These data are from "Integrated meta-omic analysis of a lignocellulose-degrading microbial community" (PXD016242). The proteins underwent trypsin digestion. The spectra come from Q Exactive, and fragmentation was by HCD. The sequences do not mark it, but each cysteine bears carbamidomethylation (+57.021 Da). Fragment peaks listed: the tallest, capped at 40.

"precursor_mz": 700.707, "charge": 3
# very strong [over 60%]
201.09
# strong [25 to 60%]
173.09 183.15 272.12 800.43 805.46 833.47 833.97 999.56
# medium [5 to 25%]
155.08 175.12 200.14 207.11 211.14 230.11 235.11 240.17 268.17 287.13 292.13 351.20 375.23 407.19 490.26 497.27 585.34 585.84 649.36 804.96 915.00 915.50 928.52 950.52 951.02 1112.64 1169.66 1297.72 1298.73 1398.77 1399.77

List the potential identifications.
AEAYGPITQGLAKPVNDLSR
ID confidence: 0.99

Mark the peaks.
201.09 b2; 800.43 y7; 173.09 a2; 272.12 b3; 833.97 y16 2+ 13C; 833.47 y16 2+; 183.15 internal PI-CO; 805.46 y15 2+ 13C; 999.56 y9; 1169.66 y11; 155.08 internal GP; 804.96 y15 2+; 375.23 y3; 207.11 internal AY-CO; 915.50 y17 2+ 13C; 928.52 y8; 211.14 internal PI; 951.02 y18 2+ 13C; 1399.77 y13 13C; 915.00 y17 2+; 1398.77 y13; 950.52 y18 2+; 1298.73 y12 13C; 1297.72 y12; 490.26 y4; 649.36 y12 2+; 497.27 internal PITQG; 1112.64 y10; 292.13 internal AYG; 175.12 y1; 287.13 internal TQG; 585.84 y11 2+ 13C; 200.14 internal AK; 585.34 y11 2+; 230.11 internal TQ; 235.11 internal AY; 268.17 internal GPI

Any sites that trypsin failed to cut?
Missed sites: 0.

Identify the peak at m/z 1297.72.
m/z 1297.72 corresponds to y12, i.e. the last 12 residues (QGLAKPVNDLSR), charge 1+.